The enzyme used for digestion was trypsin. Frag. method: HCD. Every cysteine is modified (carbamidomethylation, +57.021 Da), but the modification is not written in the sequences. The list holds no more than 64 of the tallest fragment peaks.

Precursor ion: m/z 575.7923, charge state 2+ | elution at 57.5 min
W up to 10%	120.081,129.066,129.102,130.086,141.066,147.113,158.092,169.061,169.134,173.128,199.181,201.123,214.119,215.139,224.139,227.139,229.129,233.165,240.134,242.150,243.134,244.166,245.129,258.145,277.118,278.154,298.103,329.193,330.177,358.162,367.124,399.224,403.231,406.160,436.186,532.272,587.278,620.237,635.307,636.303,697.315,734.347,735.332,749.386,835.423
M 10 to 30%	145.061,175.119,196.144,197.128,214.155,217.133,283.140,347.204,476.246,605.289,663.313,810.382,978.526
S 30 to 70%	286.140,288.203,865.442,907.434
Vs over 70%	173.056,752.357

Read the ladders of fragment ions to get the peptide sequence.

From precursor m/z 575.7923 and charge 2+, the neutral mass comes to 1149.570 Da.

In the y series, reading runs from the C-terminus and begins at water plus a proton (19.018):
y1 175.119: +156.101 = R
y3 347.204: +172.085 = a gap consistent with A + T
y4 476.246: +129.042 = E
y5 605.289: +129.043 = E
y6 752.357: +147.068 = F
y7 865.442: +113.085 = L/I
y8 978.526: +113.084 = L/I
Spacing between the final y ion and MH+: 172.05 = a gap consistent with D + G

In the b series, reading runs from the N-terminus and begins at a proton (1.007):
b(n) 173.056: +172.049 = a gap consistent with D + G
b(n) 286.140: +113.084 = L/I
b(n) 399.224: +113.084 = L/I

Together the steps give [172.049 Da]LLFEE[172.085 Da]R, with each open stretch written as its mass. Leu and Ile weigh the same, so both are written L.

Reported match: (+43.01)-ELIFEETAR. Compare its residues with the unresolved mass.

172.049: (+43.01)-E, 172.048 by calculation
172.085: TA, 172.085 by calculation
Calculated mass 1149.567 Da; observed 1149.570 Da.

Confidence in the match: very high, 99%
Interpreted peaks:
120.081 → Imm-F
145.061 → a1
158.092 → y1-NH3
173.056 → b1
175.119 → y1
229.129 → y2-NH3
258.145 → a2
277.118 → FE internal
286.140 → b2
329.193 → y3-H2O
330.177 → y3-NH3
347.204 → y3
399.224 → b3
406.160 → FEE internal
476.246 → y4
587.278 → y5-H2O
605.289 → y5
734.347 → y6-H2O
735.332 → y6-NH3
752.357 → y6
865.442 → y7
978.526 → y8